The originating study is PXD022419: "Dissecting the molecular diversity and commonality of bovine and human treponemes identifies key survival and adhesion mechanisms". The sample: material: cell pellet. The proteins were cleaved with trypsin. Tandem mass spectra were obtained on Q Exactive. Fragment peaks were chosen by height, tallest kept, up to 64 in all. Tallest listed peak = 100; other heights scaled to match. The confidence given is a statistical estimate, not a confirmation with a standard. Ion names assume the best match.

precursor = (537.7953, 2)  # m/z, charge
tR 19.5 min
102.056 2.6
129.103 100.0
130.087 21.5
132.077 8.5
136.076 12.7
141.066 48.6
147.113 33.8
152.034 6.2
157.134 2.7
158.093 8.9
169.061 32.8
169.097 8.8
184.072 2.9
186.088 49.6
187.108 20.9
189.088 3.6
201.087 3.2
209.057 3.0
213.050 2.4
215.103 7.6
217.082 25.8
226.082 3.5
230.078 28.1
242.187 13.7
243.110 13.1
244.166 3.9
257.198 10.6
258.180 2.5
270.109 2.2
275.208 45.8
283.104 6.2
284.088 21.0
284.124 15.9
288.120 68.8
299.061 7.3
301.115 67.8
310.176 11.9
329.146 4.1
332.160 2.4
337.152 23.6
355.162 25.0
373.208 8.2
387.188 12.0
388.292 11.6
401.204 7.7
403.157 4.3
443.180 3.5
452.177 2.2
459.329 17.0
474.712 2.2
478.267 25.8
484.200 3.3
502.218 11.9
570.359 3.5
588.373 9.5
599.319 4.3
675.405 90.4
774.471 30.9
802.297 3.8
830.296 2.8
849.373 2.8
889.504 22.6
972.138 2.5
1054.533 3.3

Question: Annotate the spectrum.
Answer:
m/z 147.113: y_1+
m/z 275.208: y_2+
m/z 388.292: y_3+
m/z 459.329: y_4+
m/z 588.373: y_5+
m/z 675.405: y_6+
m/z 774.471: y_7+
m/z 889.504: y_8+
m/z 186.088: b_2+
m/z 301.115: b_3+
m/z 129.103: y_1-H2O+
m/z 130.087: y_1-NH3+
m/z 257.198: y_2-H2O+
m/z 258.180: y_2-NH3+
m/z 570.359: y_5-H2O+
m/z 169.061: b_2-NH3+
m/z 283.104: b_3-H2O+
m/z 284.088: b_3-NH3+
m/z 158.093: a_2+
m/z 169.097: internal-VS-H2O
m/z 187.108: internal-VS
m/z 189.088: internal-SE-CO
m/z 201.087: internal-EA
m/z 215.103: internal-DV
m/z 217.082: internal-SE
m/z 230.078: internal-ND
m/z 242.187: internal-IK
m/z 270.109: internal-SEA-H2O
m/z 288.120: internal-SEA
m/z 329.146: internal-NDV
m/z 387.188: internal-VSEA
m/z 401.204: internal-SEAI
m/z 102.056: imm(E)

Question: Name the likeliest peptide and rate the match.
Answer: ANDVSEAIKK (99%)

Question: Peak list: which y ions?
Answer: y1, y2, y3, y4, y5, y6, y7 and y8.

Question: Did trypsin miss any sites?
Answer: Missed cleavage count: 1; located after K9.

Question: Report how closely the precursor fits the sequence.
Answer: With a calculated m/z of 537.7931, the error comes to +4.1 ppm.